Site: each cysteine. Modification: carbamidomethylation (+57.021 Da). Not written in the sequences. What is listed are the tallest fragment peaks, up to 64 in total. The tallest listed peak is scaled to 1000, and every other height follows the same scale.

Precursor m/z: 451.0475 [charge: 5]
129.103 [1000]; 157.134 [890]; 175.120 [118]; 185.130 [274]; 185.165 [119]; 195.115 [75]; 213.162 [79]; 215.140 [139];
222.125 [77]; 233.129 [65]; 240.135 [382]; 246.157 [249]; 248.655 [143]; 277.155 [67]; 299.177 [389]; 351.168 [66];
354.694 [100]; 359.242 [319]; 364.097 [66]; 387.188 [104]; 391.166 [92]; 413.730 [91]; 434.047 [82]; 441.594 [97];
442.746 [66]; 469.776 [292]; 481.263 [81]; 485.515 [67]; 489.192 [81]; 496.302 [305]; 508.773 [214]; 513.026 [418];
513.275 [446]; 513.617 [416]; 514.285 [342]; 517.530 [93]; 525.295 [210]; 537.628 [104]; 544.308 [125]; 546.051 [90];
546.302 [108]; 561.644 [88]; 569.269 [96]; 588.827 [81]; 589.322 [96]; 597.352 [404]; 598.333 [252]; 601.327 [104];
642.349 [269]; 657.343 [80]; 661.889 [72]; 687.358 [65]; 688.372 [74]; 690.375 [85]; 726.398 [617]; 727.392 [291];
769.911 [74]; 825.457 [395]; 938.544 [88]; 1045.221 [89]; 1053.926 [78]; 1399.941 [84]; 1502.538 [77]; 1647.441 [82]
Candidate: ALEKEAASEKQQLVETHLAR (99%)
Error: +1.9 ppm | Bonds covered: 13 of 19 | From protein: Amyloid beta precursor like protein 2 (APLP2, Q06481) | Residues: 440-459 | Protein's organism: Homo sapiens | Measured neutral mass: 2250.201 Da | Order taken from the database: E3-A6, S8-E9, K10-Q12
Identified fragments: 157.134 = a2; 175.120 = y1; 185.130 = b2; 185.165 = int(LV-CO); 213.162 = int(LV); 246.157 = y2; 248.655 = y4++; 277.155 = b5-H2O++; 299.177 = y5++; 354.694 = y6-H2O++; 359.242 = y3; 387.188 = int(EKE); 441.594 = y11+++; 469.776 = y8++; 496.302 = y4; 513.617 = y13+++; 525.295 = y9-NH3++; 588.827 = y10-H2O++; 589.322 = y10-NH3++; 597.352 = y5; 642.349 = b6; 657.343 = b12++; 661.889 = y11++; 726.398 = y6; 727.392 = y19+++; 769.911 = y13++; 825.457 = y7; 938.544 = y8

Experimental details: Sampled organism(s): Homo sapiens. Conditions of this sample: strain: MDA-MB-231 bone tropic 1833 subclone; material: conditioned medium (secretome); treatment: hypoxia (1% oxygen); time: 24 h; medium: serum-free DMEM; method: label-free. Digest: trypsin. How were the ions fragmented? By HCD.